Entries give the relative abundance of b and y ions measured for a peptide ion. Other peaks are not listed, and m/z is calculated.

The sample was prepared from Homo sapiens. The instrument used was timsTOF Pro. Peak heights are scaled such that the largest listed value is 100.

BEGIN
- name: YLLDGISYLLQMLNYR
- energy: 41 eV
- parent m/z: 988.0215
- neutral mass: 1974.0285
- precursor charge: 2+
M/Z	I(rel)	label
277.155	87.3	b_2
452.225	96.3	y_3
562.287	49.7	b_5
565.309	36.0	y_4
675.371	43.4	b_6
696.350	100.0	y_5
762.403	31.2	b_7
824.408	52.9	y_6
937.492	34.4	y_7
1038.551	31.2	b_9
1050.576	27.5	y_8
1151.635	40.2	b_10
1279.693	14.3	b_11
END

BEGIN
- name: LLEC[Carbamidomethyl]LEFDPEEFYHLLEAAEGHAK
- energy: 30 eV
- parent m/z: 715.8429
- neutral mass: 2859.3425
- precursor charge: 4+
M/Z	I(rel)	label
516.249	59.0	b_4
588.312	79.5	y_11++
612.310	43.4	y_6
629.333	100.0	b_5
683.347	57.4	y_7
758.375	35.3	b_6
807.899	60.6	y_14++
905.444	81.2	b_7
925.474	91.8	y_9
1038.558	20.5	y_10
1116.516	68.8	y_19++
1246.566	27.1	b_10
END

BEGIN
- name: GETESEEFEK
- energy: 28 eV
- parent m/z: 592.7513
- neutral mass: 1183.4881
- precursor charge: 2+
M/Z	I(rel)	label
288.119	42.8	b_3
417.162	94.6	b_4
423.224	39.2	y_3
552.266	41.6	y_4
633.236	17.5	b_6
681.309	93.4	y_5
762.279	47.6	b_7
768.341	100.0	y_6
897.384	68.1	y_7
998.431	59.0	y_8
END

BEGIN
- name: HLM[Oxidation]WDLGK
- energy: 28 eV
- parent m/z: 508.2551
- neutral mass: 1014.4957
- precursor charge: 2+
M/Z	I(rel)	label
432.245	57.8	y_4
618.325	65.1	y_5
699.292	100.0	b_5
765.360	69.7	y_6
878.444	51.4	y_7
END

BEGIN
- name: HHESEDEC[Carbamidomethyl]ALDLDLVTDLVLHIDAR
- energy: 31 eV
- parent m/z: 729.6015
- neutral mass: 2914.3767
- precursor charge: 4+
M/Z	I(rel)	label
246.156	24.9	y_2
412.243	42.7	y_7++
474.267	46.5	y_4
512.675	100.0	b_8++
548.193	57.3	b_9++
611.326	24.9	y_5
620.242	44.0	b_5
626.356	75.9	y_11++
662.249	30.7	b_11++
682.898	42.7	y_12++
735.269	26.1	b_6
740.412	43.6	y_13++
776.304	37.8	b_13++
796.954	23.7	y_14++
823.478	42.3	y_7
854.467	27.0	y_15++
864.312	22.0	b_7
911.009	56.8	y_16++
1095.380	15.4	b_9
1152.637	10.4	y_10
1479.817	15.4	y_13
END